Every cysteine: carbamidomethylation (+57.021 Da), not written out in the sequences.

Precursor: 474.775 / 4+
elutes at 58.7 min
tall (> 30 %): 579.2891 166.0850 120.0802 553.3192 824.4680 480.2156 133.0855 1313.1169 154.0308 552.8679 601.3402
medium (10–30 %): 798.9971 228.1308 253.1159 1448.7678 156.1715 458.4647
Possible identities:
* NHEVVPLALVSAIAGIHR [uncertain]
Neutral mass: 1895.071 Da
Annotated peaks: b5 at 579.2891, y5 at 553.3192, y8 at 824.4680, b4 at 480.2156

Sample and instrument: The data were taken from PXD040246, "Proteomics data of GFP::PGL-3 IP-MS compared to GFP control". Material from Caenorhabditis elegans was analysed. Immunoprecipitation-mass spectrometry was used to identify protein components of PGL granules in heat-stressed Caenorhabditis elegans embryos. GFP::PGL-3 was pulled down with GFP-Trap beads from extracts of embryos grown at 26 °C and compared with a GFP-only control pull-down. Recorded for this sample: material: embryos; treatment: heat stress (26 °C); extract: GFP-Trap immunoprecipitation. The proteins had been digested by trypsin. Run on Orbitrap Exploris 480, fragmented with HCD.